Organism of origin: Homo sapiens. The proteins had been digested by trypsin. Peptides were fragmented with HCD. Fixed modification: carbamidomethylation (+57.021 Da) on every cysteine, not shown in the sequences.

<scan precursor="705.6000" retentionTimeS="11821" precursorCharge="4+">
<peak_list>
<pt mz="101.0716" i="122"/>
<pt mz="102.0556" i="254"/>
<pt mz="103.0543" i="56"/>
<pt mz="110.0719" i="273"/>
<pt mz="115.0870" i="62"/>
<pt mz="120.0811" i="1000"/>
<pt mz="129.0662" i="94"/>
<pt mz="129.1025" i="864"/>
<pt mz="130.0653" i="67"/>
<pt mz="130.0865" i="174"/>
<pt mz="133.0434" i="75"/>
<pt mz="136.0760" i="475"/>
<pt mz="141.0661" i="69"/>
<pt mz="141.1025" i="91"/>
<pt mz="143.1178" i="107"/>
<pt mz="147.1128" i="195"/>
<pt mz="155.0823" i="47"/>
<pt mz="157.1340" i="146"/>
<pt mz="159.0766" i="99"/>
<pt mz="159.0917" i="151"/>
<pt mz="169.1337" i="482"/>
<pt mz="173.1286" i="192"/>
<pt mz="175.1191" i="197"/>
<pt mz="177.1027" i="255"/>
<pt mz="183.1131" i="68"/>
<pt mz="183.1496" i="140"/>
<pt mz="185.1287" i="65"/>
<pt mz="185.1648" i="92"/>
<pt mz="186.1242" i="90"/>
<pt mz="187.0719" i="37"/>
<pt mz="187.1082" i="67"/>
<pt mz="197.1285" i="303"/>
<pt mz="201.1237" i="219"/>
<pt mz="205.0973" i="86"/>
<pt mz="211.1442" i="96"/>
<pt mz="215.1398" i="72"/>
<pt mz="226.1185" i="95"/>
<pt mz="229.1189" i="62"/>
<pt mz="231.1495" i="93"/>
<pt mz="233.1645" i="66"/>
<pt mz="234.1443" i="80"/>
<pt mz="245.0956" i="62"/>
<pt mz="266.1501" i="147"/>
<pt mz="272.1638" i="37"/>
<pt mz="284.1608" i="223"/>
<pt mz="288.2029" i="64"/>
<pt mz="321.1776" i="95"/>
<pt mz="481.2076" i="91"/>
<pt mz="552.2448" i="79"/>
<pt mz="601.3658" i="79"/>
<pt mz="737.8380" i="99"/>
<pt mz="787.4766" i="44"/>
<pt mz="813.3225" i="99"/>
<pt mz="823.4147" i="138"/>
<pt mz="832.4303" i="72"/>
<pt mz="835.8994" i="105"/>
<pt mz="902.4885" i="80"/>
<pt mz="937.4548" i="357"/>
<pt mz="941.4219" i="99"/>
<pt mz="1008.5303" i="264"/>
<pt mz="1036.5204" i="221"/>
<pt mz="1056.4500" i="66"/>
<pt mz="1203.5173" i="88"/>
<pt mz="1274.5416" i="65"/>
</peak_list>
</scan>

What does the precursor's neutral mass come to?
Neutral mass = 4 × (m/z − 1.00728) = 2818.371 Da.

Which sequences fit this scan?
GFLSRFDNVLPVSLAFDKCTACSSK - 0.99

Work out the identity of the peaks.
147.1128 (y1) | 234.1443 (y2) | 321.1776 (y3) | 481.2076 (y4) | 552.2448 (y5) | 813.3225 (y7) | 941.4219 (y8) | 1056.4500 (y9) | 1203.5173 (y10) | 1274.5416 (y11) | 737.8380 (y13(2+)) | 835.8994 (y15(2+)) | 205.0973 (b2) | 823.4147 (b7) | 937.4548 (b8) | 1036.5204 (b9) | 129.1025 (y1-H2O) | 130.0865 (y1-NH3) | 177.1027 (a2) | 1008.5303 (a9) | 266.1501 (PVS-H2O internal) | 284.1608 (PVS internal) | 120.0811 (immonium F) | 133.0434 (immonium C(cam))

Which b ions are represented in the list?
b2, b7, b8 and b9.

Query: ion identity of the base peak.
At m/z 120.0811: immonium F, corresponding to the immonium ion of phenylalanine.

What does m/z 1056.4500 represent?
m/z 1056.4500 is due to y9, that is, the last 9 residues (DKCTACSSK), charge 1+.

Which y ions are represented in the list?
y1, y2, y3, y4, y5, y7, y8, y9, y10, y11, y13 and y15.